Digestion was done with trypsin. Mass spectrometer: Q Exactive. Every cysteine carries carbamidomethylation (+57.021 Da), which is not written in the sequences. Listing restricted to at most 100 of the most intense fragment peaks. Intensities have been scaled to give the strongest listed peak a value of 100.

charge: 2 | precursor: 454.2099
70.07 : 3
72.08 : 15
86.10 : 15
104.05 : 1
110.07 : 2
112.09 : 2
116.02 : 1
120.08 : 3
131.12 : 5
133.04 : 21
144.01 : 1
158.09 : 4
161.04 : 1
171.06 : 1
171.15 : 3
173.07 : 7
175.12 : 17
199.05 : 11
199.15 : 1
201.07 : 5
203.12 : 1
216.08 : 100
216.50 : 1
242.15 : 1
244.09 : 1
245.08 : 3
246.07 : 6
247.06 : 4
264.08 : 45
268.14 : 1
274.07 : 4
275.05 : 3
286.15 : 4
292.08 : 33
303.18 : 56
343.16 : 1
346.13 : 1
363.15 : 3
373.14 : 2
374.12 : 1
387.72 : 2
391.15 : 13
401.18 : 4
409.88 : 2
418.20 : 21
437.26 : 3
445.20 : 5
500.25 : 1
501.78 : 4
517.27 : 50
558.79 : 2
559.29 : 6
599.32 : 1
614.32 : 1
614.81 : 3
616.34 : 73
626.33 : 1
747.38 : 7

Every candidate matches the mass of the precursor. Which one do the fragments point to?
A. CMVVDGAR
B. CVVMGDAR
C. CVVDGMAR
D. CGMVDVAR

Answer: A
b and y ions matched: 8 for A, 3 for B, 2 for C and 2 for D.

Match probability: 99%
Matched peaks: y6 616.34, y3 303.18, y5 517.27, a2 264.08, b2 292.08, y4 418.20, a1 133.04, y1 175.12, V immonium 72.08, b3 391.15, y7 747.38, precursor-H2O++ 445.20, y1-NH3 158.09, b2-H2O 274.07, y3-NH3 286.15, y4-NH3 401.18, internal VV-CO 171.15, a3 363.15, R-NH3 immonium 112.09, b3-H2O 373.14, internal VV 199.15, internal DGA 244.09, y5-NH3 500.25, M immonium 104.05, internal VDGA 343.16